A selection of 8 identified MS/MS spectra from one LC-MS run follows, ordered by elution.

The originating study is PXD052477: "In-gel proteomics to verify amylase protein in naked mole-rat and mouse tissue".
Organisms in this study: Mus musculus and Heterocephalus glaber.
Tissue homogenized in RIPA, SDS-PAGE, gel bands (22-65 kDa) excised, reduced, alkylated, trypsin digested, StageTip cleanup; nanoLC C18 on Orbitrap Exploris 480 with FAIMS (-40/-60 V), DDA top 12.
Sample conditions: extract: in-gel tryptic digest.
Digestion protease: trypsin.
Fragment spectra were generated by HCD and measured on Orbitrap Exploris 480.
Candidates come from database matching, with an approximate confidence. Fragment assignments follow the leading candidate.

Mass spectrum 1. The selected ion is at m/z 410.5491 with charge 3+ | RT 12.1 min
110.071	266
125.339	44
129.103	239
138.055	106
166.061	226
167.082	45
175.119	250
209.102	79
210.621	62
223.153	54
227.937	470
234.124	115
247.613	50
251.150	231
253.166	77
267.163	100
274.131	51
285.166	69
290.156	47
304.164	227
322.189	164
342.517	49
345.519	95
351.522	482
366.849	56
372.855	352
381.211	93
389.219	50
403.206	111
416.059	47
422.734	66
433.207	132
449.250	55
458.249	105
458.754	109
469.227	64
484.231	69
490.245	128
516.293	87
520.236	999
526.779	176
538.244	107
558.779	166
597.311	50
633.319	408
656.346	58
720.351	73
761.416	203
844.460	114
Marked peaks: 175.119 y1 +R; 304.164 y2 +E; 433.207 y3 +E; 520.236 y4 +S; 633.319 y5 +L; 761.416 y6 +K; 381.211 y6 2+; 490.245 y8 2+ +AM[Oxidation]; 558.779 y9 2+ +H; 372.855 y9 3+; 251.150 b2 +IH; 322.189 b3 +A; 469.227 b4 +M[Oxidation]; 597.311 b5 +K; 458.249 y8-CH4SO 2+; 526.779 y9-CH4SO 2+; 290.156 b5-H2O 2+; 223.153 a2; 209.102 int(HA); 389.219 int(M[Oxidation]KL); 484.231 int(HAM[Oxidation]K); 110.071 Imm-H; 458.754 y8-CH4SO 2+ isotope
Hits:
1. IHAM[Oxidation]KLSEER, secure
Molecular formula: C51H88N16O17S
Calculated monoisotopic mass: 1228.6234 Da
Residues whose order the peaks leave open: none

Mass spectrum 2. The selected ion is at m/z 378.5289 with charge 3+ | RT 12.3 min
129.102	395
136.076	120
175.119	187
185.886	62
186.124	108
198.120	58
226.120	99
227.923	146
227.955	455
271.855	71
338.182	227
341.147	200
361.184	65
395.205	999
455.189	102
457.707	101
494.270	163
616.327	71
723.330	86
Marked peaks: 175.119 y1 +R; 338.182 y2 +Y; 395.205 y3 +G; 494.270 y4 +V; 186.124 b2 +GK; 361.184 b7-H2O 2+; 226.120 int(PQ); 341.147 int(PQD); 455.189 int(PQDN); 136.076 Imm-Y
Hits:
1. GKPQDNVGYR, secure
Molecular formula: C48H76N16O16
Calculated monoisotopic mass: 1132.5625 Da
Residues whose order the peaks leave open: G1-K2, P3-N6

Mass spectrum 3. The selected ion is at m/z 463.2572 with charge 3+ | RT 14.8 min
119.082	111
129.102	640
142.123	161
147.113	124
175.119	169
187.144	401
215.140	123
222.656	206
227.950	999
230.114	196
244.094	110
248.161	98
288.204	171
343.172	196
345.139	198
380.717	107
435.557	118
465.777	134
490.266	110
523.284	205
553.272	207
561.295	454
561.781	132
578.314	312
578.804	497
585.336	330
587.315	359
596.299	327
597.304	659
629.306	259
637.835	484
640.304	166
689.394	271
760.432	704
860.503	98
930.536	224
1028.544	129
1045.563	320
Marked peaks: 147.113 y1 +K; 248.161 y2 +T; 490.266 y4 +NQ; 561.295 y5 +A; 689.394 y6 +K; 760.432 y7 +A; 380.717 y7 2+; 930.536 y9 +AV; 465.777 y9 2+; 1045.563 y10 +D; 523.284 y10 2+; 587.315 y11 2+ +Q; 637.835 y12 2+ +T; 215.140 b2 +LT; 129.102 y1-H2O; 1028.544 y10-NH3; 578.314 y11-H2O 2+; 578.804 y11-NH3 2+; 187.144 a2; 230.114 int(TQ); 244.094 int(QD); 345.139 int(TQD)
Hits:
1. LTQDAVAKANQTK, secure
Molecular formula: C58H102N18O21
Calculated monoisotopic mass: 1386.7467 Da
Residues whose order the peaks leave open: A5-V6, N10-Q11

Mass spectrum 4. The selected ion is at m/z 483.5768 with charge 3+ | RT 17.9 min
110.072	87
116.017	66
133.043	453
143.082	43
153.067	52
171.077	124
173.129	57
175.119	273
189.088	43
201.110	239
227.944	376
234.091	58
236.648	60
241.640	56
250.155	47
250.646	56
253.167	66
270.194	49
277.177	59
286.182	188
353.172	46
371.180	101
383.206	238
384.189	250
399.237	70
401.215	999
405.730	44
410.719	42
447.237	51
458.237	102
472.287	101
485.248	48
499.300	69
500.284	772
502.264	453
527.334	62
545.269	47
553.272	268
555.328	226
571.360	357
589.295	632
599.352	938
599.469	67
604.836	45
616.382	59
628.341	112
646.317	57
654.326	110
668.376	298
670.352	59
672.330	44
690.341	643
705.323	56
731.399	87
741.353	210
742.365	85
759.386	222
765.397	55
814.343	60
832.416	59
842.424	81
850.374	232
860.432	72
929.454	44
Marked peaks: 175.119 y1 +R; 401.215 y3 +PE; 201.110 y3 2+; 502.264 y4 +T; 589.295 y5 +S; 690.341 y6 +T; 850.374 y7 +C[Carbamidomethyl]; 270.194 b2 +IR; 399.237 b3 +E; 500.284 b4 +T; 250.646 b4 2+; 599.352 b5 +V; 759.386 b6 +C[Carbamidomethyl]; 860.432 b7 +T; 383.206 y3-H2O; 384.189 y3-NH3; 672.330 y6-H2O; 253.167 b2-NH3; 241.640 b4-H2O 2+; 842.424 b7-H2O; 929.454 b8-H2O; 472.287 a4; 571.360 a5; 171.077 int(TS-H2O); 189.088 int(TS); 133.043 Imm-C(cam)
Hits:
1. IRETVC[Carbamidomethyl]TSTPER, secure
Molecular formula: C58H101N19O22S
Calculated monoisotopic mass: 1447.7089 Da
Residues whose order the peaks leave open: I1-R2, P10-E11

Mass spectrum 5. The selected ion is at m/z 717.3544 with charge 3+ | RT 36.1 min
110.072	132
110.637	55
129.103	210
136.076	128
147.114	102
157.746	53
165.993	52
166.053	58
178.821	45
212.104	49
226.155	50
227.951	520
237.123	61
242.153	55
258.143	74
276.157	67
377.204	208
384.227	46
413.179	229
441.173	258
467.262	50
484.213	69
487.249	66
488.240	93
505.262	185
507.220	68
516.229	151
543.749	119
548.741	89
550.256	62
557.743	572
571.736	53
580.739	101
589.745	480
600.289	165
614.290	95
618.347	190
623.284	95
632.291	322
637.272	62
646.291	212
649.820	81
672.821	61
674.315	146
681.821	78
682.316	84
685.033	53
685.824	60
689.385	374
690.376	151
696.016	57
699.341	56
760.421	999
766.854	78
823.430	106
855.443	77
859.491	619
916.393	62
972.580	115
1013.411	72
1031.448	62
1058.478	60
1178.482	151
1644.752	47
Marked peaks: 147.114 y1 +K; 276.157 y2 +E; 377.204 y3 +T; 505.262 y4 +Q; 618.347 y5 +I; 689.385 y6 +A; 760.421 y7 +A; 859.491 y8 +V; 972.580 y9 +I; 855.443 y15 2+; 441.173 b4; 1031.448 b9; 516.229 b9 2+; 1178.482 b10 +M[Oxidation]; 589.745 b10 2+; 646.291 b11 2+ +I; 766.854 b14 2+ +VAA; 129.103 y1-H2O; 258.143 y2-H2O; 487.249 y4-H2O; 488.240 y4-NH3; 507.220 b9-H2O 2+; 580.739 b10-H2O 2+; 413.179 a4; 226.155 int(PK); 242.153 int(IQ); 384.227 int(AAIQ); 110.072 Imm-H; 136.076 Imm-Y
Hits:
1. STDHPKYSDM[Oxidation]IVAAIQTEK, secure
Molecular formula: C92H148N24O33S
Calculated monoisotopic mass: 2149.0361 Da
Residues whose order the peaks leave open: S1-H4, P5-D9

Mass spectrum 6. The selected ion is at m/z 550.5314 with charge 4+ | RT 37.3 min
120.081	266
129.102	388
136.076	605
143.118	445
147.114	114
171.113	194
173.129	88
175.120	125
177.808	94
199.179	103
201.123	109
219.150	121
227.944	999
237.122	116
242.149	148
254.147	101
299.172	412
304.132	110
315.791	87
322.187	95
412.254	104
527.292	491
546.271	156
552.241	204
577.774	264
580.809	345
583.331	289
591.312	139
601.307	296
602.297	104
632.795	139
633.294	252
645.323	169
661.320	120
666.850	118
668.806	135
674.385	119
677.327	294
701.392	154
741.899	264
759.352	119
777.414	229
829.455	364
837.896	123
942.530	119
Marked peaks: 175.120 y1 +R; 583.331 y5; 777.414 y7 +GH; 577.774 y10 2+ +TEM[Oxidation]; 677.327 y12 2+ +AQ; 837.896 y15 2+ +GTY; 171.113 b2 +GL; 299.172 b3 +Q; 412.254 b4 +I; 632.795 y11-H2O 2+; 633.294 y11-NH3 2+; 645.323 y12-CH4SO 2+; 668.806 y12-NH3 2+; 829.455 b8-NH3; 143.118 a2; 546.271 p-NH3 4+; 242.149 int(LQ); 136.076 Imm-Y
Hits:
1. GLQIIGTYAQTEM[Oxidation]GHGTHLR, probable
Molecular formula: C94H151N29O30S
Calculated monoisotopic mass: 2198.0902 Da
Residues whose order the peaks leave open: G1-L2, G6-Y8, A9-Q10, T11-M13, G14-H15, G16-L19

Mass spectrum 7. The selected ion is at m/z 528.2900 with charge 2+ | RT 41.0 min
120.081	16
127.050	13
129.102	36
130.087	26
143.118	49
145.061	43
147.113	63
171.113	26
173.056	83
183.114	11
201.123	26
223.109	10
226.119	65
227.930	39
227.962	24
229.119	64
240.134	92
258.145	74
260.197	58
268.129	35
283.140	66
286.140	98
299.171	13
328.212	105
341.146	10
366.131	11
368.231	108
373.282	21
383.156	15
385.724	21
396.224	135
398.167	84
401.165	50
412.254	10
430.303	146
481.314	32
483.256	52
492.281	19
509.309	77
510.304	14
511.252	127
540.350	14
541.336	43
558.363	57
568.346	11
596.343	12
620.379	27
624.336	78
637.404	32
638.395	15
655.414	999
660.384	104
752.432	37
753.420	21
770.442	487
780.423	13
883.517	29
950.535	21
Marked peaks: 147.113 y1 +K; 260.197 y2 +L; 373.282 y3 +L; 430.303 y4 +G; 558.363 y5 +Q; 655.414 y6 +P; 328.212 y6 2+; 770.442 y7 +D; 385.724 y7 2+; 173.056 b2 +DG; 286.140 b3 +I; 401.165 b4 +D; 129.102 y1-H2O; 130.087 y1-NH3; 541.336 y5-NH3; 752.432 y7-H2O; 753.420 y7-NH3; 268.129 b3-H2O; 383.156 b4-H2O; 145.061 a2; 258.145 a3; 143.118 int(GI-CO); 171.113 int(GI); 201.123 int(ID-CO); 226.119 int(PQ); 229.119 int(ID); 283.140 int(PQG); 299.171 int(QGL); 341.146 int(DPQ); 396.224 int(PQGL); 398.167 int(DPQG); 412.254 int(QGLL); 509.309 int(PQGLL)
Hits:
1. DGIDPQGLLK, secure
Molecular formula: C46H78N12O16
Calculated monoisotopic mass: 1054.5659 Da
Residues whose order the peaks leave open: D1-G2

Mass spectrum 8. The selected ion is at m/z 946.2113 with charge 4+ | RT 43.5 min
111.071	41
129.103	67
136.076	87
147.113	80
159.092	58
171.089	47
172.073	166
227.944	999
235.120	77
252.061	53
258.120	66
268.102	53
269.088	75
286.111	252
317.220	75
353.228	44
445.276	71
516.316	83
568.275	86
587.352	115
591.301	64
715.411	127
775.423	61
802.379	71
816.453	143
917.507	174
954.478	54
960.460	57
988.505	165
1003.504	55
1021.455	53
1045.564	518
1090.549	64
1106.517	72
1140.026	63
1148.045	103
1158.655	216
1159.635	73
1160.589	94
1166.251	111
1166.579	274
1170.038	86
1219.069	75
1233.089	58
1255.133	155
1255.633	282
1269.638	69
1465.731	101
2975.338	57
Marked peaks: 147.113 y1 +K; 317.220 y3 +GL; 445.276 y4 +Q; 516.316 y5 +A; 587.352 y6 +A; 715.411 y7 +Q; 816.453 y8 +T; 917.507 y9 +T; 1045.564 y11 +GA; 1158.655 y12 +I; 1255.133 y23 2+; 1166.251 y32 3+; 172.073 b2 +NG; 286.111 b3 +N; 129.103 y1-H2O; 268.102 b3-H2O; 269.088 b3-NH3; 258.120 a3; 235.120 int(PH); 568.275 int(PNGEGL); 136.076 Imm-Y; 159.092 Imm-W; 1166.579 y32 3+ isotope; 1255.633 y23 2+ isotope
Hits:
1. NGNPNGEGLPHWPEYDQKEGYLQIGATTQAAQGLK, probable
Molecular formula: C166H249N47O55
Calculated monoisotopic mass: 3780.8132 Da
Residues whose order the peaks leave open: N1-G2, P4-W12, P13-Q23, G25-A26, G33-L34